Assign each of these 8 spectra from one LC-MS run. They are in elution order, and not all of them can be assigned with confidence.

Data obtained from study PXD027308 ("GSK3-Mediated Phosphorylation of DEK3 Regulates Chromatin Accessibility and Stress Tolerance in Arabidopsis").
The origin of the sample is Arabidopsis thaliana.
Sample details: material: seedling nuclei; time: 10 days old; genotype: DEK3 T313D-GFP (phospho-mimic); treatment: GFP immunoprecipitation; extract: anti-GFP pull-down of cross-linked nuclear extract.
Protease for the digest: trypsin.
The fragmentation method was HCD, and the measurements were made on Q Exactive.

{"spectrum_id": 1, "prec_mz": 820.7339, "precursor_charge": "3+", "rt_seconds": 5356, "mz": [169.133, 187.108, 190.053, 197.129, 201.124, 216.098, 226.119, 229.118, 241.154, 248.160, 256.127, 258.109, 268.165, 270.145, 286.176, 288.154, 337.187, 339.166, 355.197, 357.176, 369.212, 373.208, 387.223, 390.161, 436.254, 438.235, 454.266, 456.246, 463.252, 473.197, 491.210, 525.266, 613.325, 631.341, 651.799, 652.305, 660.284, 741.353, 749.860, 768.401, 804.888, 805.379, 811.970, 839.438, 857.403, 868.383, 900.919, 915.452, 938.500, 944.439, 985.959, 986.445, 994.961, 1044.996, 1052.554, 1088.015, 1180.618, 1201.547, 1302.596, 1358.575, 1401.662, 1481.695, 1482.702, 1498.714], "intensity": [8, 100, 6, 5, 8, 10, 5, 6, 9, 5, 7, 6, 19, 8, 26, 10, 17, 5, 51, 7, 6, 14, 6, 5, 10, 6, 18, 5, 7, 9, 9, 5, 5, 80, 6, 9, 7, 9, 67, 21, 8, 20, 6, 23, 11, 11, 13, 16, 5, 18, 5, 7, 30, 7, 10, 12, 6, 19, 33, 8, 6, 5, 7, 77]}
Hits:
1) SVVSVTSSSQPVTC[+45.9877]NVAHPATNTK 0.90
Peaks accounted for: y2+ at 248.160, y4+ at 463.252, y6+ at 631.341, y7+ at 768.401, y8+ at 839.438, y9+ at 938.500, y10+ at 1052.554, y11+ at 1201.547, y12+ at 1302.596, y12++ at 651.799, y13+ at 1401.662, y14+ at 1498.714, y14++ at 749.860, y16++ at 857.403, y17++ at 900.919, y18++ at 944.439, y19++ at 994.961, y21++ at 1088.015, b2+ at 187.108, b3+ at 286.176, b4+ at 373.208, y6-H2O+ at 613.325, y14-NH3+ at 1481.695, y14-NH3++ at 741.353, y15-H2O++ at 804.888, y15-NH3++ at 805.379, y19-H2O++ at 985.959, y19-NH3++ at 986.445, b3-H2O+ at 268.165, b4-H2O+ at 355.197, b5-H2O+ at 454.266, int(PV-CO) at 169.133, int(PV) at 197.129, int(VT) at 201.124, int(SQ) at 216.098, int(QP) at 226.119, int(PAT) at 270.145, int(SVT) at 288.154, int(VSVT) at 387.223, int(SSSQ) at 390.161, int(PVTC[+45.9877]NV) at 660.284, y12++ iso1 at 652.305, y14-NH3+ iso1 at 1482.702

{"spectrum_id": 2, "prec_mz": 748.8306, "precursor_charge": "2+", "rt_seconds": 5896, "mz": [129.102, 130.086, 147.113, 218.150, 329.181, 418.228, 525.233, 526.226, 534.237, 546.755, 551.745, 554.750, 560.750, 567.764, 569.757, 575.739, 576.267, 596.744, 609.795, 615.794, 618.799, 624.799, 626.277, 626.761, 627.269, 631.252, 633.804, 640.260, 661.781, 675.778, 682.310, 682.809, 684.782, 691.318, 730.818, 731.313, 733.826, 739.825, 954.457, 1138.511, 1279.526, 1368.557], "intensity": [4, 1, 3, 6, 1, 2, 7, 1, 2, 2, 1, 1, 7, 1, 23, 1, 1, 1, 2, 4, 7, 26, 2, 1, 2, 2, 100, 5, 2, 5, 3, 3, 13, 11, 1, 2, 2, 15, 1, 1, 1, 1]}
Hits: no reliable match

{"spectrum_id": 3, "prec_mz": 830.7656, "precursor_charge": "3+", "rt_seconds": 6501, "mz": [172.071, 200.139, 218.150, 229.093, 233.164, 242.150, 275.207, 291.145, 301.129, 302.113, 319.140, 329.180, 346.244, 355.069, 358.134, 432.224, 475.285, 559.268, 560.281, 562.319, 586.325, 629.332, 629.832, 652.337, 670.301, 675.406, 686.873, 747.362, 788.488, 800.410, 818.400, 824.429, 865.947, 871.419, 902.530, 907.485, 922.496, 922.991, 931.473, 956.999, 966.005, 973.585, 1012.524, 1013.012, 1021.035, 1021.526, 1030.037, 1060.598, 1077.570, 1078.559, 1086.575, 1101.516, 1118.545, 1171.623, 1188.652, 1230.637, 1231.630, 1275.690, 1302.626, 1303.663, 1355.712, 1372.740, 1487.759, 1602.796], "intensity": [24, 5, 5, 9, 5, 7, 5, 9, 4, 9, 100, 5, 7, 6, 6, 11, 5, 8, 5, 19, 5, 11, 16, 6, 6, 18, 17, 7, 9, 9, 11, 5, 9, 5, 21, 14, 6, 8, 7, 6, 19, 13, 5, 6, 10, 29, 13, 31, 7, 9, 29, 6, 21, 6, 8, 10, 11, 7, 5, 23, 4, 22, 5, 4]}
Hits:
1) NGFIQSLKDDPSQSTNVLGE(me)AKK 0.55
2) none of these 0.45
Peaks accounted for: y2+ at 275.207, y3+ at 346.244, y10+ at 1060.598, y11+ at 1188.652, y12+ at 1275.690, y13+ at 1372.740, y13++ at 686.873, y14+ at 1487.759, y15+ at 1602.796, y16++ at 865.947, y17++ at 922.496, y18++ at 966.005, y19++ at 1030.037, y20++ at 1086.575, b2+ at 172.071, b3+ at 319.140, b4+ at 432.224, b5+ at 560.281, b10+ at 1118.545, b12+ at 1302.626, y11-NH3+ at 1171.623, y12-NH3++ at 629.832, y13-NH3+ at 1355.712, y18-H2O++ at 956.999, y19-H2O++ at 1021.035, y19-NH3++ at 1021.526, y20-H2O++ at 1077.570, b3-H2O+ at 301.129, b3-NH3+ at 302.113, b10-NH3+ at 1101.516, a3+ at 291.145, int(AK) at 200.139, int(IQ) at 242.150, int(IQS) at 329.180, y17++ iso1 at 922.991

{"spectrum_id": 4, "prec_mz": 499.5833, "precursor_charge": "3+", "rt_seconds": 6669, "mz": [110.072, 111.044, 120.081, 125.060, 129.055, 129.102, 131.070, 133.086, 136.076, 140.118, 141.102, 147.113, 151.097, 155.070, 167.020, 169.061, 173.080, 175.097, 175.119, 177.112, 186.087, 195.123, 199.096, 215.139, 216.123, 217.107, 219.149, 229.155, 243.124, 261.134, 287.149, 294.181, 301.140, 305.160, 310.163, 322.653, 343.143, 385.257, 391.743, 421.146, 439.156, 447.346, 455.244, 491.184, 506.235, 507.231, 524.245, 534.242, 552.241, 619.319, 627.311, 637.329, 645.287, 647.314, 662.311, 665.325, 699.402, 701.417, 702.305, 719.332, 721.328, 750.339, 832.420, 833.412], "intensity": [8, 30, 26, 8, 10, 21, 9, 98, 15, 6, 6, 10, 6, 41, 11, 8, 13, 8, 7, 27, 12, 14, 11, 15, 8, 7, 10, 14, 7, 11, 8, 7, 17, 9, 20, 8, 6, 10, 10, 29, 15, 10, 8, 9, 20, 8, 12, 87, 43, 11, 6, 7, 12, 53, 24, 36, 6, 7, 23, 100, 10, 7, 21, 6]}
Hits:
1) EGDHIIIGQC[+45.9877]RPL 0.45
2) EGDHLIIGQC[+45.9877]RPL 0.45
I/L variants: identical fragment masses.
Peaks accounted for for the first candidate: y2+ at 229.155, y3+ at 385.257, y5+ at 662.311, y6+ at 719.332, y7+ at 832.420, b4+ at 439.156, b5+ at 552.241, b6+ at 665.325, y5-NH3+ at 645.287, y6-NH3+ at 702.305, b2-H2O+ at 169.061, b4-H2O+ at 421.146, b6-H2O+ at 647.314, a5+ at 524.245, a6+ at 637.329, int(GQC[+45.9877]R) at 491.184, imm. H at 110.072

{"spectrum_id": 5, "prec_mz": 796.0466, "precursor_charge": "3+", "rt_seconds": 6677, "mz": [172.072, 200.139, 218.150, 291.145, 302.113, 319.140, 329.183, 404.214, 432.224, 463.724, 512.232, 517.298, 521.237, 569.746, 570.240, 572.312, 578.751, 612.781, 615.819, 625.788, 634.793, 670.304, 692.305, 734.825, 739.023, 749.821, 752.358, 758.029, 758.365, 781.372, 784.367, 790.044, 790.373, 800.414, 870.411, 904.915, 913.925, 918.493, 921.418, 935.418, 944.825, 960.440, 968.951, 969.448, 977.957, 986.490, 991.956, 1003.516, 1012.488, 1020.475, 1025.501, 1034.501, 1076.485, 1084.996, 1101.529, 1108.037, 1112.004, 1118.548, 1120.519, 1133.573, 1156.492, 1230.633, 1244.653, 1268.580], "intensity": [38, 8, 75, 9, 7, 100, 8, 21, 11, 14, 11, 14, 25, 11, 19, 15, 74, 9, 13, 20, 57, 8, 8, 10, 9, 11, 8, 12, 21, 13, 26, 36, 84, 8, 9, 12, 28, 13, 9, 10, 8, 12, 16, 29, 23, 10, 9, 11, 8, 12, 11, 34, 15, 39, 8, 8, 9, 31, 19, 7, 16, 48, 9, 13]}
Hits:
1) NGFIQSLKDDPSQSTNVLGEAK with a potassium ion in place of a proton (+37.956 Da) (unlocalised) 0.90
Peaks accounted for: y2+ at 218.150, y4+ at 404.214, y5+ at 517.298, y9+ at 918.493, y11+ at 1133.573, y12+ at 1230.633, y12++ at 615.819, y13++ at 692.305, y14++ at 749.821, y16++ at 870.411, y17++ at 913.925, y18++ at 977.957, y19++ at 1034.501, y20++ at 1108.037, y20+++ at 739.023, y21+++ at 758.029, b2+ at 172.072, b3+ at 319.140, b4+ at 432.224, b9+ at 1003.516, b10+ at 1156.492, b10++ at 578.751, b13++ at 734.825, b17++ at 935.418, b18++ at 991.956, b19++ at 1020.475, b20++ at 1084.996, b21++ at 1120.519, y2-H2O+ at 200.139, y3-H2O+ at 329.183, y17-H2O++ at 904.915, y18-H2O++ at 968.951, y18-NH3++ at 969.448, y19-H2O++ at 1025.501, b3-NH3+ at 302.113, b9-NH3+ at 986.490, b10-H2O++ at 569.746, b10-NH3++ at 570.240, b20-NH3++ at 1076.485, b21-NH3++ at 1112.004, a3+ at 291.145, precursor-H2O+++ at 790.044, precursor-NH3+++ at 790.373, y21+++ iso1 at 758.365

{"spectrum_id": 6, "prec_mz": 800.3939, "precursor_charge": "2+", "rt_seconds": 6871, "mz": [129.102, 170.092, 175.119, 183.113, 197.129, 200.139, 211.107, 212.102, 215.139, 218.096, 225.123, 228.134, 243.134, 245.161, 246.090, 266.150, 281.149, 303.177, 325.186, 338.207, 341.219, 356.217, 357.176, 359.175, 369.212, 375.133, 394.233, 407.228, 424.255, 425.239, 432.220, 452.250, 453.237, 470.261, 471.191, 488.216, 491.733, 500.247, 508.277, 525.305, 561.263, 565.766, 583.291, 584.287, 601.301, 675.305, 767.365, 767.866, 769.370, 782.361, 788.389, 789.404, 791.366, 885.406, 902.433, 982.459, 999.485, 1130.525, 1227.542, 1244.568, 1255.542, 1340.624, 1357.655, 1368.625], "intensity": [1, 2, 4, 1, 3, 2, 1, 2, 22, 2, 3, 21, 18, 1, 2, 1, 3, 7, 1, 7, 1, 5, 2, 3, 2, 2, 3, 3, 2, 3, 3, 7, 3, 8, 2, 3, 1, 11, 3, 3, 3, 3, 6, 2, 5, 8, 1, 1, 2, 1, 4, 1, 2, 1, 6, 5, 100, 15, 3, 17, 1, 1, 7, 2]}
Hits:
1) EILNMPNLNEEQR 0.99
Peaks accounted for: y1+ at 175.119, y2+ at 303.177, y3+ at 432.220, y4+ at 561.263, y5+ at 675.305, y6+ at 788.389, y7+ at 902.433, y8+ at 999.485, y8++ at 500.247, y9+ at 1130.525, y9++ at 565.766, y10+ at 1244.568, y11+ at 1357.655, b2+ at 243.134, b3+ at 356.217, b4+ at 470.261, b5+ at 601.301, y7-NH3+ at 885.406, y8-NH3+ at 982.459, y8-NH3++ at 491.733, y10-NH3+ at 1227.542, y11-NH3+ at 1340.624, b2-H2O+ at 225.123, b3-H2O+ at 338.207, b4-H2O+ at 452.250, b4-NH3+ at 453.237, b5-H2O+ at 583.291, a2+ at 215.139, int(LN-CO) at 200.139, int(PN) at 212.102, int(NM-CO) at 218.096, int(LN) at 228.134, int(NM) at 246.090, int(PNL) at 325.186, int(ILN) at 341.219, int(LNE) at 357.176, int(LNM) at 359.175

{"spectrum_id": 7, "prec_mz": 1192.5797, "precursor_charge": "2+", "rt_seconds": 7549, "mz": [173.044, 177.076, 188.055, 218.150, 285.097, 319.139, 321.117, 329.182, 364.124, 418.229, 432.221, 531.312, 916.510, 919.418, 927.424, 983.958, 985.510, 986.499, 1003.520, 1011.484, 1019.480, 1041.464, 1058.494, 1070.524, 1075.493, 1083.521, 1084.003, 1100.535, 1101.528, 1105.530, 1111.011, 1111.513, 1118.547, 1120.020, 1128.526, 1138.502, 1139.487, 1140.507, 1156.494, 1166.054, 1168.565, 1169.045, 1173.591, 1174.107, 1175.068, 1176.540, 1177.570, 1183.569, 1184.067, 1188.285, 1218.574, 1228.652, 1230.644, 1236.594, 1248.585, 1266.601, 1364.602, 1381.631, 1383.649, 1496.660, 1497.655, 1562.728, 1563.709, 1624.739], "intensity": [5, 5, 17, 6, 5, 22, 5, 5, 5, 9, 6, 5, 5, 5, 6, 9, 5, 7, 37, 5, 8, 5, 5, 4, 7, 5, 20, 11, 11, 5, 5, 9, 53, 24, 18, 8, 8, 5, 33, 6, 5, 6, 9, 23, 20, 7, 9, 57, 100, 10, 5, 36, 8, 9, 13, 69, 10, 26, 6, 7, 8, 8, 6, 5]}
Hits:
1) NGFIQSLKDDPSQSANLLAEAK plus a potassium ion in place of a proton (+37.956 Da), site not determined 0.90
Peaks accounted for: y2+ at 218.150, y4+ at 418.229, y5+ at 531.312, y9+ at 916.510, y12+ at 1228.652, y13+ at 1381.631, y14+ at 1496.660, y15+ at 1624.739, b3+ at 319.139, b4+ at 432.221, b9+ at 1003.520, b10+ at 1156.494, b17++ at 927.424, b18++ at 983.958, b19++ at 1019.480, b20++ at 1084.003, y3-H2O+ at 329.182, y13-NH3+ at 1364.602, b9-H2O+ at 985.510, b9-NH3+ at 986.499, b10-H2O+ at 1138.502, b10-NH3+ at 1139.487, b20-NH3++ at 1075.493, b21-NH3++ at 1111.011, precursor-H2O++ at 1183.569, precursor-NH3++ at 1184.067, b21-NH3++ iso1 at 1111.513, y14+ iso1 at 1497.655

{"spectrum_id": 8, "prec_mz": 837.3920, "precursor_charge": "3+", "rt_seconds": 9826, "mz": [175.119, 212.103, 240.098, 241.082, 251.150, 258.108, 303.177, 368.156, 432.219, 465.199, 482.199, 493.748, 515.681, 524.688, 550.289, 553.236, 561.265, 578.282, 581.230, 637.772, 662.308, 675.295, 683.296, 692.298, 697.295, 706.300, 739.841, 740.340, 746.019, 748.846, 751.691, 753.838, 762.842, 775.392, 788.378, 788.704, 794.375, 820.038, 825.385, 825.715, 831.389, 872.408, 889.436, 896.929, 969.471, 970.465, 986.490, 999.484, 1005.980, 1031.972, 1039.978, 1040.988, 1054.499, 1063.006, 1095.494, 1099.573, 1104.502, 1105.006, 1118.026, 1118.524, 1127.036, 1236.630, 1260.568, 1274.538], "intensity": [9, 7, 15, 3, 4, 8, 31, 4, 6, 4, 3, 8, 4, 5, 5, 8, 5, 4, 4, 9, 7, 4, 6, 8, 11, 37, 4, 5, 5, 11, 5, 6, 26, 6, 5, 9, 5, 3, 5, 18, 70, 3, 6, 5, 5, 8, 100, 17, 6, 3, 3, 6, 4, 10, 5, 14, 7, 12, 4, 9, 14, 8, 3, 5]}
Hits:
1) EQQNAFYEILHLPNLTEEQR with a calcium ion in place of two protons (+37.947 Da); the site is not settled 0.90
Peaks accounted for: y1+ at 175.119, y2+ at 303.177, y3+ at 432.219, y4+ at 561.265, y5+ at 662.308, y6+ at 775.392, y7+ at 889.436, y8+ at 986.490, y8++ at 493.748, y9+ at 1099.573, y9++ at 550.289, y10+ at 1236.630, y14++ at 896.929, y15++ at 970.465, y16++ at 1005.980, y17++ at 1063.006, y18++ at 1127.036, y18+++ at 751.691, y19+++ at 794.375, b2+ at 258.108, b10+ at 1274.538, b11++ at 706.300, b12++ at 762.842, b17++ at 1039.978, b18++ at 1104.502, y7-NH3+ at 872.408, y8-NH3+ at 969.471, y17-NH3++ at 1054.499, y18-H2O++ at 1118.026, y18-NH3++ at 1118.524, b2-H2O+ at 240.098, b2-NH3+ at 241.082, b3-H2O+ at 368.156, b4-H2O+ at 482.199, b5-H2O+ at 553.236, b11-H2O++ at 697.295, b12-H2O++ at 753.838, b18-H2O++ at 1095.494, precursor-H2O+++ at 831.389, int(PN) at 212.103, int(LH) at 251.150, b18++ iso1 at 1105.006